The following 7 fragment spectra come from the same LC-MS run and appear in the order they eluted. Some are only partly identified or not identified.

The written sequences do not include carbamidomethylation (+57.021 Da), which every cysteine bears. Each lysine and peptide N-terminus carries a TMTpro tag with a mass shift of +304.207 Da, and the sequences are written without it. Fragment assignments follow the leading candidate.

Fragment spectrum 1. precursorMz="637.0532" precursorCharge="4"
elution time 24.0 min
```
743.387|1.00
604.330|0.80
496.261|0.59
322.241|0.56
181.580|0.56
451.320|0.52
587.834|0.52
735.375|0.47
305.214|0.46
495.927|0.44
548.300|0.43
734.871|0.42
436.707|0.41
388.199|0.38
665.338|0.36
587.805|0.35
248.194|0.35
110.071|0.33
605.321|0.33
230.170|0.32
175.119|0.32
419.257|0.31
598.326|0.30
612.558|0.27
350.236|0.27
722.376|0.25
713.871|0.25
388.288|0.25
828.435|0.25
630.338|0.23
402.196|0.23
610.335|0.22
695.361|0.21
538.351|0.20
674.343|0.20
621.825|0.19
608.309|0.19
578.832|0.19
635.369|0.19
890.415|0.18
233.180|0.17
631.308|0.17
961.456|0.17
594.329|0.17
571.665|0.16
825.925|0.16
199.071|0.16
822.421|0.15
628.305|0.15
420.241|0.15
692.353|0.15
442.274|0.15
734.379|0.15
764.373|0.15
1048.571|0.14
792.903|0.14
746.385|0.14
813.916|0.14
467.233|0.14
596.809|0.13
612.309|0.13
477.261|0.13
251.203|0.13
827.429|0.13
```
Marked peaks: y1 175.119, whole tag 305.214, b1 419.257, y12^3 495.927, y12^3 iso1 496.261, b2 548.300, b3 605.321, prec-H3PO4^4 612.309, prec-H3PO4^4 iso1 612.558, y10-NH3^2 621.825, y10^2 630.338, b4-H3PO4 674.343, y12-H2O^2 734.379, y12-NH3^2 734.871, y12-NH3^2 iso1 735.375, y12^2 743.387, y14^2 822.421, b6-H3PO4 890.415, b7-H3PO4 961.456
Proposed sequence: NEGS[Phospho]ESAPEGQAQQRRPYR selected as M+1 - moderate; alternatively NEGSES[Phospho]APEGQAQQRRPYR selected as M+1 - very weak
Localization is not certain.
Taxon: Mus musculus; Precursor neutral mass: 2544.184 Da (M+1 peak)

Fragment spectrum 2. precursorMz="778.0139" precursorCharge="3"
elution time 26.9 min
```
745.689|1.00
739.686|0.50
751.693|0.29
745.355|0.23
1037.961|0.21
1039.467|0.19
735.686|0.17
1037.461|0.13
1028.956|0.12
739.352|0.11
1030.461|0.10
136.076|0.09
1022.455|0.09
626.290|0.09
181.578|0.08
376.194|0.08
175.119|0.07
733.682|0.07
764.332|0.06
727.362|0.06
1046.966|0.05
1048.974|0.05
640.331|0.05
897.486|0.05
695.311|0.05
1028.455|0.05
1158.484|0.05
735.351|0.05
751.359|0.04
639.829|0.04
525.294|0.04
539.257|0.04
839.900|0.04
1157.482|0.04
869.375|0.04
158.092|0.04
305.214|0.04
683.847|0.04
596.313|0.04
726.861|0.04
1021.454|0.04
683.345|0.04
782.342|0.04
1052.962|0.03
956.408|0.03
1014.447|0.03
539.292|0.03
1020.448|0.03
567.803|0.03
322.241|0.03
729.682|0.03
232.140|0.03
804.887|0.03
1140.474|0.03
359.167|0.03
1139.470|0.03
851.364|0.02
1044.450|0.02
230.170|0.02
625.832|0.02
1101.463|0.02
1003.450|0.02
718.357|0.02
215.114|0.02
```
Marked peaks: Imm-Y 136.076, y1-NH3 158.092, y1 175.119, y2-NH3 215.114, y2 232.140, whole tag 305.214, y4-NH3 359.167, y4 376.194, y5 539.257, b7^2 539.292, b8^2 567.803, b9^2 596.313, y6 626.290, b10^2 639.829, b10^2 iso1 640.331, b11^2 683.345, b11^2 iso1 683.847, y7-H3PO4 695.311, b12^2 726.861, b12^2 iso1 727.362, prec-H3PO4^3 745.355, y8-H3PO4 782.342, b14-H3PO4^2 804.887, y9-H3PO4 869.375, b6-NH3 897.486, y10-H3PO4 956.408, y13-H3PO4 1157.482, y13-H3PO4 iso1 1158.484
Proposed sequence: PRNQGGYGGSSSSS[Phospho]SYGSGR - strong; alternatively PRNQGGYGGSSSS[Phospho]SSYGSGR - very weak
Localization is not certain.
Taxon: Mus musculus; Precursor neutral mass: 2331.020 Da

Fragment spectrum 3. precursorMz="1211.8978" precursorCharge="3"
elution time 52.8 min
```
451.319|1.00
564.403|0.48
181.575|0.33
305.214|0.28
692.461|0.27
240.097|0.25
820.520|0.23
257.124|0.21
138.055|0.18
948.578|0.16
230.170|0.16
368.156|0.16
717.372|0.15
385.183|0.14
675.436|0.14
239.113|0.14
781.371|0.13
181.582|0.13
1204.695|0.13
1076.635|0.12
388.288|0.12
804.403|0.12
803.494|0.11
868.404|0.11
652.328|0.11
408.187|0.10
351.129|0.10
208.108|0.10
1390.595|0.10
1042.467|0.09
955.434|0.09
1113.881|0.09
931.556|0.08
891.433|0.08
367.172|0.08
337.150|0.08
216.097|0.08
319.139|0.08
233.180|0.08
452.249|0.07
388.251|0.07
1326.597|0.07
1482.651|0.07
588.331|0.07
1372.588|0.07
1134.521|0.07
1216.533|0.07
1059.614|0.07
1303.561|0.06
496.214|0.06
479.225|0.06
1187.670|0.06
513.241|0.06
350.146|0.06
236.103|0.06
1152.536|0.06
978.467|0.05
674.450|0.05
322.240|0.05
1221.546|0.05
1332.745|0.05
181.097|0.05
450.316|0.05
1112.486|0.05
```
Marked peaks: SQ internal 216.097, QQ internal 257.124, whole tag 305.214, QQQ internal 385.183, y1 451.319, b1 452.249, QQQQ internal 513.241, y2 564.403, b3-CH4SO 588.331, b3 652.328, y3-H2O 674.450, y3-NH3 675.436, y3 692.461, b4-CH4SO 717.372, b4 781.371, y4-NH3 803.494, b5-CH4SO 804.403, y4 820.520, b5 868.404, b6-CH4SO 891.433, y5-NH3 931.556, y5 948.578, b6 955.434, b7-CH4SO 978.467, b7 1042.467, y6-NH3 1059.614, y6 1076.635, b9-CH4SO 1152.536, y7-NH3 1187.670, y7 1204.695, b9 1216.533, b10 1303.561, b11-CH4SO 1326.597, y8 1332.745, b11-H2O 1372.588, b11 1390.595
Proposed sequence: M[Oxidation]AEESSSSSSSSS[Phospho]PTAATSQQQQQQQLK selected as M+1 - weak; alternatively M[Oxidation]AEESSSSSSSSSPTAATS[Phospho]QQQQQQQLK selected as M+1 - very weak; alternatively M[Oxidation]AEESSSSSSSS[Phospho]SPTAATSQQQQQQQLK selected as M+1 - very weak; alternatively M[Oxidation]AEESSSSSSSSSPTAAT[Phospho]SQQQQQQQLK selected as M+1 - very weak
Localization is not certain.
Taxon: Mus musculus; Precursor neutral mass: 3632.672 Da (M+1 peak)

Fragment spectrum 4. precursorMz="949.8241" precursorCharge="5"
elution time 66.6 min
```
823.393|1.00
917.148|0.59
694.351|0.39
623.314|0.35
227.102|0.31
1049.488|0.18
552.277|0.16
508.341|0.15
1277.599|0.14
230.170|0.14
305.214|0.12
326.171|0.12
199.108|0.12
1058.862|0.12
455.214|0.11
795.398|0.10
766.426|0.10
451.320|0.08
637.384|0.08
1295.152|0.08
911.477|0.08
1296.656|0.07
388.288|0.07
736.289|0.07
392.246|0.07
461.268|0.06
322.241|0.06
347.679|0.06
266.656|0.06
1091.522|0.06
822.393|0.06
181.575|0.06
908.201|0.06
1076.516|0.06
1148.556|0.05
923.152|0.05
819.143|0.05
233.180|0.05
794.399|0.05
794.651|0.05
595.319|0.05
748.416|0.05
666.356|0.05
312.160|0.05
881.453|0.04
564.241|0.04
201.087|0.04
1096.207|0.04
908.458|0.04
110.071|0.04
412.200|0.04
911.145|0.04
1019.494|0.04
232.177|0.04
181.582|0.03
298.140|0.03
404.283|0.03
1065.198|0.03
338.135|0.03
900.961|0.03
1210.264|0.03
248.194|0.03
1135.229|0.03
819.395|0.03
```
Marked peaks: Imm-H 110.071, EP-CO internal 199.108, AE internal 201.087, EP internal 227.102, AEP internal 298.140, whole tag 305.214, PEV internal 326.171, b1 392.246, y1 451.320, EPEV internal 455.214, y2 508.341, b2 552.277, PEAHE internal 564.241, a3 595.319, b3 623.314, y3 637.384, a4 666.356, b4 694.351, y4-H2O 748.416, y4 766.426, a5 795.398, b5 823.393, y5 881.453, b7 1049.488, b8 1148.556, b9 1277.599
Proposed sequence: SCAAEPEVEPEAHEGDGDKKGS[Phospho]AEGS[Phospho]S[Phospho]DEEGK - moderate
Precursor neutral mass: 4744.084 Da

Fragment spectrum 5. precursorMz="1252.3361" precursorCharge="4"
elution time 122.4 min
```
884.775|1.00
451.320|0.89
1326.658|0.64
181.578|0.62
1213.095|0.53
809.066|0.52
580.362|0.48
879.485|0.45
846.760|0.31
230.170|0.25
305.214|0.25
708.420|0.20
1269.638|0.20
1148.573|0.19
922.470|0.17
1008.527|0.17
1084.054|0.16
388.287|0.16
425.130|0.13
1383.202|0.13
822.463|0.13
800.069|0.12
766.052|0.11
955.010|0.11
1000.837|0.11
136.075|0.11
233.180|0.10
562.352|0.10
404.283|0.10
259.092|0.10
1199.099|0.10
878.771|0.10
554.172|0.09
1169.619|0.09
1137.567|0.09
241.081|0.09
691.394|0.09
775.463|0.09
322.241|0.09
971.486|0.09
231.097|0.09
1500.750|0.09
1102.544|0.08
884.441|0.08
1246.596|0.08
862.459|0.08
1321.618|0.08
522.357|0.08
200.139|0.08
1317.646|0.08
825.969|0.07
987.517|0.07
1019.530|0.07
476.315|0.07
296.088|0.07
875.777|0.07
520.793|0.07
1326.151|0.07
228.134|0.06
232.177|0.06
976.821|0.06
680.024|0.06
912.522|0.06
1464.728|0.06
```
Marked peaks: Imm-Y 136.075, IN-CO internal 200.139, IN internal 228.134, TE internal 231.097, EE-H2O internal 241.081, EE internal 259.092, whole tag 305.214, y1 451.320, y2-H2O 562.352, y2 580.362, b12^3 680.024, y3-NH3 691.394, y3 708.420, b14^3 766.052, b15^3 809.066, y4 822.463, b9^2 825.969, b16^3 846.760, y5-NH3 862.459, y5 879.485, b17^3 884.775, b18^3 922.470, b11^2 955.010, b19^3 976.821, y6 1008.527, b12^2 1019.530, b13^2 1084.054, y7 1137.567, b14^2 1148.573, b15^2 1213.095, b16^2 1269.638, b17-H2O^2 1317.646, y9-H3PO4 1321.618, b17^2 1326.658, b18^2 1383.202, b19^2 1464.728
Proposed sequence: LARGEKEEEEEEEEEINIYAVTEEES[Phospho]DEEGNQEK selected as M+1 - moderate; alternatively LARGEKEEEEEEEEEINIYAVT[Phospho]EEESDEEGNQEK selected as M+1 - very weak; alternatively LARGEKEEEEEEEEEINIY[Phospho]AVTEEESDEEGNQEK selected as M+1 - very weak
Localization is not certain.
Precursor neutral mass: 5005.315 Da (M+1 peak)

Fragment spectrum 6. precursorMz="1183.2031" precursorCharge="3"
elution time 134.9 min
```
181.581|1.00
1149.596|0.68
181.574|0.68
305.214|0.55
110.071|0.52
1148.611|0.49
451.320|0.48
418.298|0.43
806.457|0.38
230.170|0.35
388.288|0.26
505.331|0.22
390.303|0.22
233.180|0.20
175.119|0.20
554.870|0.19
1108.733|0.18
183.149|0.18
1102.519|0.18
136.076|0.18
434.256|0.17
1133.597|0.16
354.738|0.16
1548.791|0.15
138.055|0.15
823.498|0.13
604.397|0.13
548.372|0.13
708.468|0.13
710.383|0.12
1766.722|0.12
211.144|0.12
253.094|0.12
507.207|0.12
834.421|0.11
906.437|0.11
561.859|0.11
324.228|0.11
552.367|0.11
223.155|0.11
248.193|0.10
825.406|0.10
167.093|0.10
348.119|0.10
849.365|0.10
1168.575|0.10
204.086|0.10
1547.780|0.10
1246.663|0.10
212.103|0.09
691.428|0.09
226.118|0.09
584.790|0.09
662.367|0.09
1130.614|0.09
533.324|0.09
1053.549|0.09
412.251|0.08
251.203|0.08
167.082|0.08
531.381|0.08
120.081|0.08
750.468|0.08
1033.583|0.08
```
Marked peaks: whole tag 305.214, PII internal 324.228, y3^2 354.738, a1 390.303, y4^2 412.251, b1 418.298, y1 451.320, b2 505.331, y2 552.367, y7^2 584.790, b3 604.397, b4 691.428, y3 708.468, b5 806.457, y4 823.498, b7 1033.583, y6 1053.549, b8 1148.611, y7 1168.575
Proposed sequence: ISVSDLNDPIILS[Phospho]S[Phospho]DDDDDDDDRTK selected as M+1 - very strong
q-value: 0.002; Taxon: Mus musculus; Precursor neutral mass: 3546.587 Da (M+1 peak)

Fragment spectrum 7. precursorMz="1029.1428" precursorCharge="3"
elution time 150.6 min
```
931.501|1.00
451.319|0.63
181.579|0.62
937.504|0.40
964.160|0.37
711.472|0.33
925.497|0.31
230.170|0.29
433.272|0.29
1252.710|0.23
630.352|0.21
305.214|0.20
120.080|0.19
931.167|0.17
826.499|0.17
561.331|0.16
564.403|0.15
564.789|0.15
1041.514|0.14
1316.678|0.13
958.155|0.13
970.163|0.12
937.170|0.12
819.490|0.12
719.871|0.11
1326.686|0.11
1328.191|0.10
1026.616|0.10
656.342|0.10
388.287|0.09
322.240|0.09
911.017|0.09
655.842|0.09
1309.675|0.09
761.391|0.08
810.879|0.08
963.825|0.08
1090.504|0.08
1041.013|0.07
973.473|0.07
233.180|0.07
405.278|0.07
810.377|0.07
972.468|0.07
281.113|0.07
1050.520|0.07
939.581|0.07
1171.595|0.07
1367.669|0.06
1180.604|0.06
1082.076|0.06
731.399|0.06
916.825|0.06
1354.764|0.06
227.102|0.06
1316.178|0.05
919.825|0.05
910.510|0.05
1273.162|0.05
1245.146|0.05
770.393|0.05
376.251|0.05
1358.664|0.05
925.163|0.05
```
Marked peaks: Imm-F 120.080, whole tag 305.214, a1 405.278, b1 433.272, y1 451.319, b2 561.331, y2 564.403, b3-H3PO4 630.352, y3 711.472, b4-H3PO4 731.399, y4 826.499, y13-H3PO4^2 910.510, y13-H3PO4^2 iso1 911.017, y5 939.581, y6 1026.616, y8 1252.710
Proposed sequence: QQS[Phospho]TGS[Phospho]DRLSQT[Phospho]PESLDFLK - weak; alternatively QQS[Phospho]TGS[Phospho]DRLS[Phospho]QTPESLDFLK - very weak; alternatively QQS[Phospho]TGSDRLS[Phospho]QT[Phospho]PESLDFLK - very weak; alternatively QQST[Phospho]GS[Phospho]DRLSQT[Phospho]PESLDFLK - very weak
Localization is not certain.
Taxon: Mus musculus; Precursor neutral mass: 3084.407 Da

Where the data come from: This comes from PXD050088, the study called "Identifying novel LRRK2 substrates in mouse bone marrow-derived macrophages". The sample comes from Mus musculus. Recorded for this sample: material: bone marrow-derived macrophages. Protease for the digest: trypsin. Fragmentation by HCD; spectra measured on Orbitrap Eclipse.